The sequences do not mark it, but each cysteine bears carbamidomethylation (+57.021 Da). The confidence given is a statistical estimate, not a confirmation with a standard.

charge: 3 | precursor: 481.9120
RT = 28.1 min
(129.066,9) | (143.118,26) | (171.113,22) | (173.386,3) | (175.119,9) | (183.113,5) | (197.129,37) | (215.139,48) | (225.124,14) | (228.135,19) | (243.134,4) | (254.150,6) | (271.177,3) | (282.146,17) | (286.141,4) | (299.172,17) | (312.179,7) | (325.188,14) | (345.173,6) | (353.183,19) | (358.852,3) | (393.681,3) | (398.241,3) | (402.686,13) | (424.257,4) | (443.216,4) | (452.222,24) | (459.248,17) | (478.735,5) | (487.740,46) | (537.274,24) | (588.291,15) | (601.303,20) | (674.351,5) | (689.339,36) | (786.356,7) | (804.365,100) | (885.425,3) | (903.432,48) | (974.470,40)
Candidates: {"EIGAVAVDTEFHR": 0.99}
Chemical formula: C63H98N18O21 | Matched intensity: 88% | Bonds covered: 10 of 12 | Taxon: Ferrimicrobium acidiphilum | Neutral mass: 1442.714 Da | Residues the ladder does not order: E1-I2, G3-A4
Identified fragments:
(129.066,9) int(GA) | (143.118,26) int(IG-CO) | (171.113,22) int(IG) | (173.386,3) n/a | (175.119,9) y1 | (183.113,5) n/a | (197.129,37) n/a | (215.139,48) a2 | (225.124,14) b2-H2O | (228.135,19) int(GAV) | (243.134,4) b2 | (254.150,6) n/a | (271.177,3) n/a | (282.146,17) b3-H2O | (286.141,4) int(AVD) | (299.172,17) int(GAVA) | (312.179,7) y2 | (325.188,14) n/a | (345.173,6) y5(2+) | (353.183,19) b4-H2O | (358.852,3) n/a | (393.681,3) y6-H2O(2+) | (398.241,3) n/a | (402.686,13) y6(2+) | (424.257,4) n/a | (443.216,4) y7-H2O(2+) | (452.222,24) y7(2+) | (459.248,17) y3 | (478.735,5) y8-H2O(2+) | (487.740,46) y8(2+) | (537.274,24) y9(2+) | (588.291,15) y4 | (601.303,20) y11(2+) | (674.351,5) n/a | (689.339,36) y5 | (786.356,7) y6-H2O | (804.365,100) y6 | (885.425,3) y7-H2O | (903.432,48) y7 | (974.470,40) y8

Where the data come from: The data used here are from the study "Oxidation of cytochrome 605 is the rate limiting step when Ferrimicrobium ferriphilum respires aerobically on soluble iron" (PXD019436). The sample is from Ferrimicrobium acidiphilum DSM 19497. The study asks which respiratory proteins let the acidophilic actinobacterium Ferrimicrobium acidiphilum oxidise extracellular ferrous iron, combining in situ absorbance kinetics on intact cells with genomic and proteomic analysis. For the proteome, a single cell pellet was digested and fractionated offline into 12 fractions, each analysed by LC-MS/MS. Sample conditions: run type: fraction series; strain: DSM 19497; material: cells; fraction: basic reverse phase fraction 06. Digest: trypsin. Spectra were recorded on Orbitrap Fusion using HCD fragmentation.